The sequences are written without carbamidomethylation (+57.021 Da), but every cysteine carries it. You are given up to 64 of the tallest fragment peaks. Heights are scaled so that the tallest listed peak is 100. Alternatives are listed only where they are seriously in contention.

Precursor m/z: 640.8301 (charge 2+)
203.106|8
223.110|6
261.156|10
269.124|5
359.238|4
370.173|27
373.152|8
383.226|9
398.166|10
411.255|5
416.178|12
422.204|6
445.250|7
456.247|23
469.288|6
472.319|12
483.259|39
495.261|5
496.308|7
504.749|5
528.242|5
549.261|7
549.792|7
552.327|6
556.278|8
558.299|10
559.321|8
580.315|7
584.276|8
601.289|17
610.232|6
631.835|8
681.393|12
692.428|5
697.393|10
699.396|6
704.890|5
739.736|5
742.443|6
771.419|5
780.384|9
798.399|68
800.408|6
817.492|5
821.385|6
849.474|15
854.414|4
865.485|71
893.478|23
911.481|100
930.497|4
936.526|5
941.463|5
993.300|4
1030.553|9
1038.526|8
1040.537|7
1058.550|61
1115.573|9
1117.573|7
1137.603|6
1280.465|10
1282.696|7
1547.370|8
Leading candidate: TEGGAPAK[hydroxyisobutyryl]LFGF (highly likely)
PTMs: hydroxyisobutyrylation on K8
Molecular formula: C60H89N13O18
Explained intensity: 63%
Bonds covered: 7 of 11
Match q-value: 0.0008
From protein: Tensin-1 (Tns1, E9Q0S6)
Protein positions: 1834-1845
Measured neutral mass: 1279.646 Da
Order not fixed by the main ion series: T1-G4, P6-A7
Fragment annotation: y2 +GF at 223.110, y3 +F at 370.173, y4 +L at 483.259, y5 +K[hydroxyisobutyryl] at 697.393, y7 +PA at 865.485, y8 +A at 936.526, b5 at 416.178, b7 +PA at 584.276, b8 +K[hydroxyisobutyryl] at 798.399, b9 +L at 911.481, b9(2+) at 456.247, b10 +F at 1058.550, b11 +G at 1115.573, b11(2+) at 558.299, b5-H2O at 398.166, b8-H2O at 780.384, b9-H2O at 893.478, b10-H2O at 1040.537, a2 at 203.106, a10 at 1030.553, parent-H2O(2+) at 631.835

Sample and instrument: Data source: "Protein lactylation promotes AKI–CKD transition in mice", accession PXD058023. Sample organism: Mus musculus. Experimental condition: material: kidney. The protein sample was treated with trypsin for digestion. Instrument | timsTOF Pro. Note that fragments of known charge are reported as if singly charged.